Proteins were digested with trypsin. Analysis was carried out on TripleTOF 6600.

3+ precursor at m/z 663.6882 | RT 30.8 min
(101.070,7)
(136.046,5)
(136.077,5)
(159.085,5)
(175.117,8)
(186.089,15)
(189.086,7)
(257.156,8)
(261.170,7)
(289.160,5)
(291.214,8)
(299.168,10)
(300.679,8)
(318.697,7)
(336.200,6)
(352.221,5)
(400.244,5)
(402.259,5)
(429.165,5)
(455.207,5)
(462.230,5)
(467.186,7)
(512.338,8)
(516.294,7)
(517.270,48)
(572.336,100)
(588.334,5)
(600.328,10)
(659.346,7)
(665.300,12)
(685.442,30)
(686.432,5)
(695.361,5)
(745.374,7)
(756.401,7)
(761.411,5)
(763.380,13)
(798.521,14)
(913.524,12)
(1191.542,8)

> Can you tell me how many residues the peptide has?
Peptide length = 18 residues.

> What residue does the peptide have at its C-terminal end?
R = arginine.

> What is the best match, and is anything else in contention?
{"[iTRAQ4plex]-GSIDM[Oxidation]VGANADILGQIVR": 0.99}

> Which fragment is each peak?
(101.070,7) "immonium Q"
(136.046,5) "none"
(136.077,5) "none"
(159.085,5) "none"
(175.117,8) "y1"
(186.089,15) "int AN"
(189.086,7) "none"
(257.156,8) "y2-NH3"
(261.170,7) "a2"
(289.160,5) "b2"
(291.214,8) "none"
(299.168,10) "int LGQ"
(300.679,8) "none"
(318.697,7) "none"
(336.200,6) "none"
(352.221,5) "none"
(400.244,5) "none"
(402.259,5) "b3"
(429.165,5) "none"
(455.207,5) "none"
(462.230,5) "none"
(467.186,7) "none"
(512.338,8) "none"
(516.294,7) "none"
(517.270,48) "b4"
(572.336,100) "y5"
(588.334,5) "none"
(600.328,10) "none"
(659.346,7) "none"
(665.300,12) "none"
(685.442,30) "y6"
(686.432,5) "none"
(695.361,5) "none"
(745.374,7) "b6-H2O"
(756.401,7) "b7-CH4SO"
(761.411,5) "none"
(763.380,13) "b6"
(798.521,14) "y7"
(913.524,12) "y8"
(1191.542,8) "b11"

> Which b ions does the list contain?
b2, b3, b4, b6 and b11.

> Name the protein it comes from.
Dirigent protein (COLO4_21757, A0A1R3IR96), residues 80 to 97.

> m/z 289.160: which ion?
For m/z 289.160, the assignment is b2: the first 2 residues (GS), charge 1+.

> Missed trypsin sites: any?
Missed cleavages: none.